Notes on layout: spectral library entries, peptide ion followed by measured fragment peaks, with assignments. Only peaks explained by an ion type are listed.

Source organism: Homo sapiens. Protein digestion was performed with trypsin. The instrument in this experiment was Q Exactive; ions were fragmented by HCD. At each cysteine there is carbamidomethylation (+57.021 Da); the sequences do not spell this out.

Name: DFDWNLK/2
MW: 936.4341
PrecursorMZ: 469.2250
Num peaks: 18
84.08 9 immonium K-NH3
86.10 100 immonium L/I
87.06 7 immonium N
88.04 9 a1
120.08 47 immonium F
129.10 13 y1-H2O
130.09 7 y1-NH3
147.11 10 y1
159.09 6 immonium W
235.11 65 a2
260.20 8 y2
263.10 4 b2
274.12 4 int DW-CO
302.11 11 int DW
374.24 6 y3
416.16 8 int DWN
560.32 7 y4
675.35 10 y5
Match confidence: firm

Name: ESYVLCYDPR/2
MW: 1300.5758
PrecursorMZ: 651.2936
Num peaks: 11
102.06 11 a1
133.04 7 immonium C(cam)
136.08 72 immonium Y
158.09 7 y1-NH3
175.12 26 y1
199.07 8 b2-H2O
217.08 7 b2
272.17 100 y2
362.13 10 b3-H2O
710.29 7 y5
823.38 12 y6
Match confidence: firm

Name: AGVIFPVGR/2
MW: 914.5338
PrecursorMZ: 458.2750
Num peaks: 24
70.07 10 immonium P
72.08 100 immonium V
86.10 88 immonium L/I
101.07 6 a2
112.09 4 immonium R-NH3
120.08 15 immonium F
129.07 7 b2
158.09 3 y1-NH3
169.13 7 int PV-CO
175.12 17 y1
185.16 11 int VI-CO
197.13 13 int PV
200.14 7 a3
213.16 7 int VI
214.63 14 y4^2+
228.13 41 b3
232.14 4 y2
233.17 10 int IF-CO
261.16 6 int IF
411.23 7 y4-NH3
428.26 57 y4
558.30 3 y5-NH3
575.33 58 y5
688.41 31 y6
Match confidence: firm

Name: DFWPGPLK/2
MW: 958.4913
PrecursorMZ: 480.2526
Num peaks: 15
70.07 33 immonium P
84.08 13 immonium K-NH3
86.10 100 immonium L/I
120.08 47 immonium F
129.10 26 y1-H2O
130.09 8 y1-NH3
147.11 11 y1
155.08 9 int PG
159.09 61 immonium W
183.15 7 int PL-CO
211.14 6 int PL
235.11 23 a2
357.25 5 y3
414.27 7 y4
511.32 17 y5
Match confidence: firm